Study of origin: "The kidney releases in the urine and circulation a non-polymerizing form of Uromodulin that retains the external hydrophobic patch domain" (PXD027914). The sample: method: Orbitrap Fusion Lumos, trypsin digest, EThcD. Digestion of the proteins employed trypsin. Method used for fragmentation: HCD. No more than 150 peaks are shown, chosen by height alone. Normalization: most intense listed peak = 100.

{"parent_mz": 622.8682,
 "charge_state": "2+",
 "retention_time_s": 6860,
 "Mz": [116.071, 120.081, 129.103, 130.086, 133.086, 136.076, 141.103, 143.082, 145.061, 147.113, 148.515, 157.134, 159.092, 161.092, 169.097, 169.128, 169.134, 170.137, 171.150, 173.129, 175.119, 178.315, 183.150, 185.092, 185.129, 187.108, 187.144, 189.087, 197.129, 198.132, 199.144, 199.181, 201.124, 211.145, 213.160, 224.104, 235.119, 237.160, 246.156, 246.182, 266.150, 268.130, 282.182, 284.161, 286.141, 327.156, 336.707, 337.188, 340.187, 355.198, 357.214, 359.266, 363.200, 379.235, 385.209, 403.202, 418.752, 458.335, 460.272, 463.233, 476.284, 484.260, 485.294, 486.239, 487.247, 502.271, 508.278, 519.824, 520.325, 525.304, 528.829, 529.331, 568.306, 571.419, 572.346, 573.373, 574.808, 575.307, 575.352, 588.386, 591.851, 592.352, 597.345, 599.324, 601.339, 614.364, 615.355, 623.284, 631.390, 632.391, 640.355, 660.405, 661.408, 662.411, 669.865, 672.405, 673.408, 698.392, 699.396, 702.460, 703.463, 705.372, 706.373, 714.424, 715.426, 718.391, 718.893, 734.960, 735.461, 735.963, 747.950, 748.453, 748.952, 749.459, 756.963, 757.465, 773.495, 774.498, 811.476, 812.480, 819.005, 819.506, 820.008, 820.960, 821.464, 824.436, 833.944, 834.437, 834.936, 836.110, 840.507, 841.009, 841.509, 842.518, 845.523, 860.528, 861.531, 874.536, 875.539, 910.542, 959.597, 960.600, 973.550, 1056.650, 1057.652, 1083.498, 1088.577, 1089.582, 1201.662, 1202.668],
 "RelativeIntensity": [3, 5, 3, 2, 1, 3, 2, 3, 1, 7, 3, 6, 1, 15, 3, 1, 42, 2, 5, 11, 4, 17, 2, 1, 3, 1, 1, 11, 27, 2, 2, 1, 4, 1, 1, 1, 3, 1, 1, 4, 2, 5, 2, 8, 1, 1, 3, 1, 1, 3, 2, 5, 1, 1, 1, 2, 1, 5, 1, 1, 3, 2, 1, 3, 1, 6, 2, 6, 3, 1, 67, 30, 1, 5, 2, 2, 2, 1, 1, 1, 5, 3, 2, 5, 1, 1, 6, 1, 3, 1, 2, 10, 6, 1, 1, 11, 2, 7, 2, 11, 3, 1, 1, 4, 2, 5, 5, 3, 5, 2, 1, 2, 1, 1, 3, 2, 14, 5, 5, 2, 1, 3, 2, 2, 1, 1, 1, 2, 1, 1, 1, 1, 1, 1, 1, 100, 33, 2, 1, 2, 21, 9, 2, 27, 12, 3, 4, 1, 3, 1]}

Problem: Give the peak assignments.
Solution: y1-H2O+ (129.103), y1-NH3+ (130.086), y1+ (147.113), a2+ (161.092), int(VS-H2O) (169.097), int(PV-CO) (169.134), int(PV-CO) isotope (170.137), int(SP) (185.092), int(VS) (187.108), b2+ (189.087), int(PV) (197.129), int(PV) isotope (198.132), int(LV) (213.160), y2+ (246.182), int(SPV-H2O) (266.150), b3-H2O+ (268.130), int(SPV) (284.161), b3+ (286.141), int(PVSA) (355.198), a4+ (357.214), y3+ (359.266), b4+ (385.209), int(SAML) (403.202), y4+ (458.335), int(PVSAM) (486.239), int(PVSAM) isotope (487.247), y10-H2O++ (519.824), y10-H2O++ isotope (520.325), y10++ (528.829), y10++ isotope (529.331), y5+ (571.419), y11++ (572.346), int(PVSAML) (599.324), y6+ (702.460), y6+ isotope (703.463), y7+ (773.495), y7+ isotope (774.498), y8-H2O+ (842.518), y8+ (860.528), y8+ isotope (861.531), y9+ (959.597), y9+ isotope (960.600), y10+ (1056.650), y10+ isotope (1057.652)

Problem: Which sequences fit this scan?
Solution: {"TSPVSAMLVLVK": 0.99}

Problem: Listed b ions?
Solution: b2, b3 and b4.

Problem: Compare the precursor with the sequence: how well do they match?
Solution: The computed m/z is 622.8678; the error is therefore +0.7 ppm.

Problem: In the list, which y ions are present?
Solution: y1, y2, y3, y4, y5, y6, y7, y8, y9, y10 and y11.